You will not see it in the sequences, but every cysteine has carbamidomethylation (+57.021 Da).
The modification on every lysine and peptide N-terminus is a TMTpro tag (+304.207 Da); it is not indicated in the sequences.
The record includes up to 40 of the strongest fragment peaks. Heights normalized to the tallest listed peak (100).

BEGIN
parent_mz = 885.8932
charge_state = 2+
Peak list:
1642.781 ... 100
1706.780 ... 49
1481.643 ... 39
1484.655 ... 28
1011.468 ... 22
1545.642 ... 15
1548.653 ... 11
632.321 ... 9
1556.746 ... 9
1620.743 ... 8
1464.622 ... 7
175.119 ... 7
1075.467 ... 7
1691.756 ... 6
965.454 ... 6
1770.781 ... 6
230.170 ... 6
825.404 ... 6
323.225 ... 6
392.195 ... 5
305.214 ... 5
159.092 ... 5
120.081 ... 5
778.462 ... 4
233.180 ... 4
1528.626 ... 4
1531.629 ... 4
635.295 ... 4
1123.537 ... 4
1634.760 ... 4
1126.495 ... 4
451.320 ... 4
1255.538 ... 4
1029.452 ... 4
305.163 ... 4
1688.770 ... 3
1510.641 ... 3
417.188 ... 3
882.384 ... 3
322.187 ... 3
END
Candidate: M[+15.9949]EDGEFWM[+15.9949]SFR
Chance of being right: 90%
Monoisotopic mass: 1769.7714 Da
Explained intensity: 24%
Bond coverage: 5 of 10
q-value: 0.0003
Source protein: Calpain-1 catalytic subunit (LOC103061442, A0A9F2QX36)
Organism: Python bivittatus
Residues whose order the peaks leave open: M1-D3, G4-E5, W7-S9
Peak annotations: 175.119 [y1] | 322.187 [y2] | 1075.467 [y8] | 882.384 [b5] | 1029.452 [b6] | 305.163 [y2-NH3] | 392.195 [y3-NH3] | 825.404 [y6-CH4SO] | 1011.468 [y8-CH4SO] | 1126.495 [y9-CH4SO] | 1255.538 [y10-CH4SO] | 632.321 [b3-CH4SO] | 965.454 [b6-CH4SO] | 1770.781 [precursor] | 120.081 [imm F] | 159.092 [imm W] | 305.214 [intact tag]

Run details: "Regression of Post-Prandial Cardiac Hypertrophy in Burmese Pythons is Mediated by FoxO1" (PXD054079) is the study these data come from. The specimen is from Python bivittatus. Experimental condition: material: heart ventricle tissue; mixed: pooled feeding timepoints (TMT multiplex). Digestion was done with trypsin. MS used: Q Exactive HF-X. The peak lists were processed by MaxQuant, which moves fragments of known charge to their 1+ m/z.